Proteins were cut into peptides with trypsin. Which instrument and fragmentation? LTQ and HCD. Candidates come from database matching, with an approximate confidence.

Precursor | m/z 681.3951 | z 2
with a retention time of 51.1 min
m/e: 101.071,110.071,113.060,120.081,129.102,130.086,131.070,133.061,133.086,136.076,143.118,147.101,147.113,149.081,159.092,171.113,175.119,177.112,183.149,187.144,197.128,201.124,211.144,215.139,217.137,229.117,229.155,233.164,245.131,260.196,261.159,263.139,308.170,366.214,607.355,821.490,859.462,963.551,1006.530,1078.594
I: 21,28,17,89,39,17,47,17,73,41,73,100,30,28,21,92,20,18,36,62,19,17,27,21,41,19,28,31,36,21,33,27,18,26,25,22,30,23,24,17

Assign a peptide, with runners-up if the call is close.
{"AVLDAATIAGLHPL": "99%"}

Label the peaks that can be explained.
110.071 immonium H, 143.118 a2, 171.113 b2, 211.144 y2-18, 229.155 y2, 308.170 internal-GLH, 366.214 y3, 607.355 y6, 821.490 y8, 1078.594 y11

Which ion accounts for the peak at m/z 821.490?
At m/z 821.490 the ion is y8, which denotes the last 8 residues (TIAGLHPL), charge 1+.

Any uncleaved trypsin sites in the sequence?
It has none.